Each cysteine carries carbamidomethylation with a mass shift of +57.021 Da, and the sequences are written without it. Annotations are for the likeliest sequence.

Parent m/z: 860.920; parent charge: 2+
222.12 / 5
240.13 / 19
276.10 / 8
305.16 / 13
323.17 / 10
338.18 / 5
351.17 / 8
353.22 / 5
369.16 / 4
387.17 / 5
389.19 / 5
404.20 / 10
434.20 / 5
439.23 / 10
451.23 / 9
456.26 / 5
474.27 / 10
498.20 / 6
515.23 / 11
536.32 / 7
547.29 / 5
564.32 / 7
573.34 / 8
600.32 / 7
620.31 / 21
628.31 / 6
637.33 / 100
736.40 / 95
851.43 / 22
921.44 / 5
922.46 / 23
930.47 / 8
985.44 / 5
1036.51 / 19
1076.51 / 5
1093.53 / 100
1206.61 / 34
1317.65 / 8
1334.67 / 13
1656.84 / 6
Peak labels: 222.12 -> b(2)-H2O; 240.13 -> b(2); 276.10 -> internal-M(ox)Q; 323.17 -> b(3)-CH4SO; 338.18 -> y(2); 369.16 -> b(3)-H2O; 387.17 -> b(3); 389.19 -> internal-M(ox)QL; 404.20 -> internal-KM(ox)Q; 439.23 -> y(3); 451.23 -> b(4)-CH4SO; 456.26 -> internal-PTTR; 498.20 -> b(4)-NH3; 515.23 -> b(4); 564.32 -> b(5)-CH4SO; 600.32 -> a(5); 620.31 -> y(5)-NH3; 628.31 -> b(5); 637.33 -> y(5); 736.40 -> y(6); 851.43 -> y(7); 921.44 -> b(9)-CH4SO; 922.46 -> y(8); 985.44 -> b(9); 1036.51 -> y(9); 1076.51 -> y(10)-NH3; 1093.53 -> y(10); 1206.61 -> y(11); 1317.65 -> y(12)-NH3; 1334.67 -> y(12)
Peptide: (pyro)-QKM(ox)QLGNADVPTTRY
Confidence: firm
Mods: cyclisation to pyroglutamate on the N-terminus and oxidation on M3; Calculated mass: 1719.8250 Da; Share of listed intensity explained: 88%; Cleavages seen: 11 of 14; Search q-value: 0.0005; Protein: Complex I-B14.7 (nduf-11, Q17512); Taxon: Caenorhabditis elegans; Measured neutral mass: 1719.825 Da; Residues the ladder does not order: Q1-K2, P11-T12, R14-Y15

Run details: Biological source: Caenorhabditis elegans. Experimental condition: strain: syp-4::ha(ie29); gfp::cosa-1(meIs8); genotype: HA-tagged SYP-4, GFP-tagged COSA-1; material: meiotic nuclei from germline; time: young adult (48 hours after L1); medium: peptone-enriched nematode growth medium with E. coli OP50; treatment: bait: anti-HA antibody (SYP-4::HA); extract: anti-HA immunoprecipitation, in-gel digestion. Digest: chymotrypsin.